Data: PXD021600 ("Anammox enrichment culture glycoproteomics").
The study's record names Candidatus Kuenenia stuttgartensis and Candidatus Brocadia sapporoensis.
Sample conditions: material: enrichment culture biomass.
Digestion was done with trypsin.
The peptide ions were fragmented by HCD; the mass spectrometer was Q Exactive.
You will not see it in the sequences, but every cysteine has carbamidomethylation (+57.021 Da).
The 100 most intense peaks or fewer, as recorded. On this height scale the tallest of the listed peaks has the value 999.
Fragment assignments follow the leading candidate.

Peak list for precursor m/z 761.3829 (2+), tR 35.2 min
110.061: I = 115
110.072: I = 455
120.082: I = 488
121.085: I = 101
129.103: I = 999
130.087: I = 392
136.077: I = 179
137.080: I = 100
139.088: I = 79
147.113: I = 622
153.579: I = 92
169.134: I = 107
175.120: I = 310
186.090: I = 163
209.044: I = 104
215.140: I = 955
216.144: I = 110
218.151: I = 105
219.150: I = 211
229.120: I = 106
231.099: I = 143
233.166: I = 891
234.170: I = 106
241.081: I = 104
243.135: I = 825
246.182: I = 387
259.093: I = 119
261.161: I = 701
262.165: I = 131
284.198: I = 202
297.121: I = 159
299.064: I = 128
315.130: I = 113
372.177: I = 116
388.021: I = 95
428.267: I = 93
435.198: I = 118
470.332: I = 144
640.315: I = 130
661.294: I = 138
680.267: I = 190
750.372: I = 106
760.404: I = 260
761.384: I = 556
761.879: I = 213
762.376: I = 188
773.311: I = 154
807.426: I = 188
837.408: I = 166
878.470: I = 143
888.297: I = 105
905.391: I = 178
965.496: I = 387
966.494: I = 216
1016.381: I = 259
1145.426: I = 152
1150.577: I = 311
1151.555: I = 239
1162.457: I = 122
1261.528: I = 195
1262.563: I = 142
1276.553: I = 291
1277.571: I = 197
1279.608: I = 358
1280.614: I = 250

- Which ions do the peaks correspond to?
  [(147.113, "y1"), (246.182, "y2"), (807.426, "y6"), (878.470, "y7"), (965.496, "y8"), (1150.577, "y10"), (1279.608, "y11"), (640.315, "y11^2"), (243.135, "b2"), (372.177, "b3"), (1276.553, "b11"), (129.103, "y1-H2O"), (130.087, "y1-NH3"), (215.140, "a2"), (315.130, "EGQ internal"), (120.082, "F immonium"), (121.085, "F immonium+i"), (216.144, "a2+i"), (966.494, "y8+i"), (1280.614, "y11+i")]

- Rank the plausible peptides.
  LEEGQSAFREEVK (near certain)